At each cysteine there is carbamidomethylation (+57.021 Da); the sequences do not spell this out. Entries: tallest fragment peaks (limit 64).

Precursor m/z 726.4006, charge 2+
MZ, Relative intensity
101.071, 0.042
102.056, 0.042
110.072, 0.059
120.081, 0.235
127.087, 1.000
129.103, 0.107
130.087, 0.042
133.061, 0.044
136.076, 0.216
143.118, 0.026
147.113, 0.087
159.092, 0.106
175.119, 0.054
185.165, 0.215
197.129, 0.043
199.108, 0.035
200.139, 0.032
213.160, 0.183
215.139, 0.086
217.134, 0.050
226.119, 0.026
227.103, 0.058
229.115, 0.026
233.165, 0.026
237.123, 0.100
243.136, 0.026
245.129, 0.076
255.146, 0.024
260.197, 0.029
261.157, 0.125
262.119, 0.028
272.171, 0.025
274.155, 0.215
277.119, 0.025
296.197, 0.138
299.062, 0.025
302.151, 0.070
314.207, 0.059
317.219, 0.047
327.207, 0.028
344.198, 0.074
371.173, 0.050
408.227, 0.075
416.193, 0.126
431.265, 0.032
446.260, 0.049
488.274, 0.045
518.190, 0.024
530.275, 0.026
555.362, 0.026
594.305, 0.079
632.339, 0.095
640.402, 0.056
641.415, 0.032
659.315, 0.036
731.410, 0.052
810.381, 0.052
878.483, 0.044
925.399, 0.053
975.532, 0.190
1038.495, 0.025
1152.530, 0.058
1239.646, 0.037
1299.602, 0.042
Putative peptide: VLTYPFVWEGLK
Certainty: 0.99
Mods: none | Calculated monoisotopic mass: 1450.7860 Da | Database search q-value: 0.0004 | Neutral mass: 1450.787 Da | Stretches of unproven order: V1-L2
Explained peaks: y1 147.113 | y2 260.197 | y3 317.219 | y4 446.260 | y5 632.339 | y6 731.410 | y7 878.483 | y8 975.532 | y8 2+ 488.274 | y10 1239.646 | b2 213.160 | b3 314.207 | y1-H2O 129.103 | y1-NH3 130.087 | b3-H2O 296.197 | a2 185.165 | int(PFV) 344.198 | int(PFVW) 530.275 | int(PFVWE) 659.315 | immonium E 102.056 | immonium F 120.081 | immonium Y 136.076 | immonium W 159.092

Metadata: Origin (species): Methylomonas sp. Experimental condition: strain: DH-1; material: cells; medium: nitrate mineral salts medium with 20% methane. Enzyme: trypsin. The spectra come from Q Exactive Plus, and fragmentation was by HCD.